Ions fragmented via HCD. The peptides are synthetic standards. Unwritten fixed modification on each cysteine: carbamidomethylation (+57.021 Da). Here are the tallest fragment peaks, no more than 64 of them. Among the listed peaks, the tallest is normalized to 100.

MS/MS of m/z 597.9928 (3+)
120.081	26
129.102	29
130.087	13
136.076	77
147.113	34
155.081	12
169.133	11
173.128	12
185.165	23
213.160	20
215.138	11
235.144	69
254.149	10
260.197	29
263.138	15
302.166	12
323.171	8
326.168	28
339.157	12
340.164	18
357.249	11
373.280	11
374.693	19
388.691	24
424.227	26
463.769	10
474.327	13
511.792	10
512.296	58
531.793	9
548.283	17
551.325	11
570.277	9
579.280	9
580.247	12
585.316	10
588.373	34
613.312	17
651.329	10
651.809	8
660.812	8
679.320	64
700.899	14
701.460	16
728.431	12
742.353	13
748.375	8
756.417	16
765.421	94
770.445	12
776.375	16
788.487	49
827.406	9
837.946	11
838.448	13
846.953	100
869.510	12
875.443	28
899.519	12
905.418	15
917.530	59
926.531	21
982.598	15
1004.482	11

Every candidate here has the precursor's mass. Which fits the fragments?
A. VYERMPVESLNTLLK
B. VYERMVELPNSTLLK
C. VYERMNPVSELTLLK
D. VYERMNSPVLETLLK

The answer is A, VYERMPVESLNTLLK.

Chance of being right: 99%
Fragment annotation:
* 129.102 = y1-H2O
* 130.087 = y1-NH3
* 136.076 = imm Y
* 147.113 = y1
* 215.138 = internal-TL
* 235.144 = a2
* 260.197 = y2
* 263.138 = b2
* 340.164 = b5^2
* 373.280 = y3
* 388.691 = b6^2
* 474.327 = y4
* 548.283 = b4
* 588.373 = y5
* 651.329 = a5
* 679.320 = b5
* 700.899 = y12^2
* 701.460 = y6
* 748.375 = a6
* 756.417 = y13-H2O^2
* 765.421 = y13^2
* 776.375 = b6
* 788.487 = y7
* 837.946 = y14-H2O^2
* 838.448 = y14-H2O^2 isotope
* 846.953 = y14^2
* 875.443 = b7
* 899.519 = y8-H2O
* 917.530 = y8
* 1004.482 = b8